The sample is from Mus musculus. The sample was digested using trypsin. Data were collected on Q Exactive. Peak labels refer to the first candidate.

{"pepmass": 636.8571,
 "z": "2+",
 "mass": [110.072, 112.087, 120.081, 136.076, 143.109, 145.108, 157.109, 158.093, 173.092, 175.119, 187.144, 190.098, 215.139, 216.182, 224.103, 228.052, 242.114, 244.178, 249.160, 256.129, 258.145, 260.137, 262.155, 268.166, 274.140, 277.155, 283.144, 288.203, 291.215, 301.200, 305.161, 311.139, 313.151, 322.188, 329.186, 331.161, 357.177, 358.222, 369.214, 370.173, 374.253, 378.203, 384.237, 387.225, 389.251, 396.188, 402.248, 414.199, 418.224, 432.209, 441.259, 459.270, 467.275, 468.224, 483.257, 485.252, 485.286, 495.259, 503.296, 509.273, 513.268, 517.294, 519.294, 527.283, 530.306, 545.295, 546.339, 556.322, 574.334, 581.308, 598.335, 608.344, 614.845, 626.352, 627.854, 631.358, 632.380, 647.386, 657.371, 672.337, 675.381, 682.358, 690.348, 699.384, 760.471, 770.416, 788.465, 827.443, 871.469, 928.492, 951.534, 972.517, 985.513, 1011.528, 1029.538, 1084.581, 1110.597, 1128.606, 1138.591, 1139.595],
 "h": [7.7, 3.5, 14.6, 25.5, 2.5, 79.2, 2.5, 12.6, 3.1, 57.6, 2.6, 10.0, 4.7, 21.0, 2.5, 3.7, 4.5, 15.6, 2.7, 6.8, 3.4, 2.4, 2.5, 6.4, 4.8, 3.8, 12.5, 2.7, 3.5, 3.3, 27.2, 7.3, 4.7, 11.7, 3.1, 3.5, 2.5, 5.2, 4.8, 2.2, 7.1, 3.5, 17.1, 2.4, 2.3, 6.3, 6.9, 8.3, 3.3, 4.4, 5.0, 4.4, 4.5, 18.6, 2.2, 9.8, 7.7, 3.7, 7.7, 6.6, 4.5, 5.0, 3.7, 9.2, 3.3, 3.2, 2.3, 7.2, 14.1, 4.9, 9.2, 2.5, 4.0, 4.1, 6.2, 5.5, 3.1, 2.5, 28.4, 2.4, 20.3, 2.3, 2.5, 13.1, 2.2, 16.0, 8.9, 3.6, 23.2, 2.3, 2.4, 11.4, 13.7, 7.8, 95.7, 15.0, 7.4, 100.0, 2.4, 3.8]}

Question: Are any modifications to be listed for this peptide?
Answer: Yes. What should be reported: an iTRAQ 4-plex tag on the N-terminus.

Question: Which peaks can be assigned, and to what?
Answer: 175.119: y1 +R; 322.188: y2 +F; 485.252: y3 +Y; 598.335: y4 +L; 699.384: y5 +T; 770.416: y6 +A; 871.469: y7 +T; 972.517: y8 +T; 1029.538: y9 +G; 244.178: b1 +(+144.10)-V; 301.200: b2 +G; 402.248: b3 +T; 503.296: b4 +T; 574.334: b5 +A; 675.381: b6 +T; 788.465: b7 +L; 951.534: b8 +Y; 157.109: y1-H2O; 158.093: y1-NH3; 305.161: y2-NH3; 468.224: y3-NH3; 581.308: y4-NH3; 682.358: y5-NH3; 1011.528: y9-H2O; 384.237: b3-H2O; 485.286: b4-H2O; 556.322: b5-H2O; 657.371: b6-H2O; 216.182: a1; 374.253: a3; 546.339: a5; 647.386: a6; 760.471: a7; 627.854: precursor-H2O^2+; 173.092: int(TA); 187.144: int(TL-CO); 215.139: int(TL); 249.160: int(LY-CO); 256.129: int(TTA-H2O); 274.140: int(TTA); 277.155: int(LY); 283.144: int(YF-CO); 311.139: int(YF); 331.161: int(GTTA); 378.203: int(TLY); 387.225: int(TATL); 112.087: Imm-R-NH3; 120.081: Imm-F; 136.076: Imm-Y; 145.108: intact tag

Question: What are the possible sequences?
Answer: (+144.10)-VGTTATLYFR
Assignment confidence: confident

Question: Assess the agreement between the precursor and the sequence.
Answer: m/z calculated: 636.8571. Resulting error: +0.1 ppm.

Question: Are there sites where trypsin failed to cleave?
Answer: It has none.

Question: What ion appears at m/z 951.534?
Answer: The peak at m/z 951.534 belongs to b8, i.e. the first 8 residues (VGTTATLY), charge 1+.